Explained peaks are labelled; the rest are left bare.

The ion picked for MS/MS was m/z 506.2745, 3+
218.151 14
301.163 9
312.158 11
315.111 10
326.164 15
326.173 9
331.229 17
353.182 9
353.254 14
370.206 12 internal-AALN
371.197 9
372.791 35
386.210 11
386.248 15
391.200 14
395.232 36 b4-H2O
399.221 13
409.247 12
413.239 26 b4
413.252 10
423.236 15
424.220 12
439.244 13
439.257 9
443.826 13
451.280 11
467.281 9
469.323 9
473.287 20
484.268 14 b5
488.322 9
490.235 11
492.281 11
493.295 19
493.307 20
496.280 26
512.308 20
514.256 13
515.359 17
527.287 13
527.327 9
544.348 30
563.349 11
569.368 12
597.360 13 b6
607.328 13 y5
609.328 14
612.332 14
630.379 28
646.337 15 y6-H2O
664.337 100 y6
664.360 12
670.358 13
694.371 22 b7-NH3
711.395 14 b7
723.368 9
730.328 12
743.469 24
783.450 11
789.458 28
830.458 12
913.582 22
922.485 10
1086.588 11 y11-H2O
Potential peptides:
1. IEVAALNAAGDFVAR (0.90)
PTMs: none
Molecular formula: C67H109N19O21
Calculated mass: 1515.8045 Da
Precursor mass error: -1.9 ppm
Explained intensity: 26%
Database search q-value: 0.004
Source protein: Glucokinase (CCNA_02549, A0A0H3CAT2)
Observed mass: 1515.802 Da
Order not shown by the fragments: I1-A4, D11-R15

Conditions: Derived from Caulobacter vibrioides NA1000. Recorded for this sample: strain: NA1000; material: whole cells. The peptides result from digestion with trypsin. The instrument was timsTOF Pro.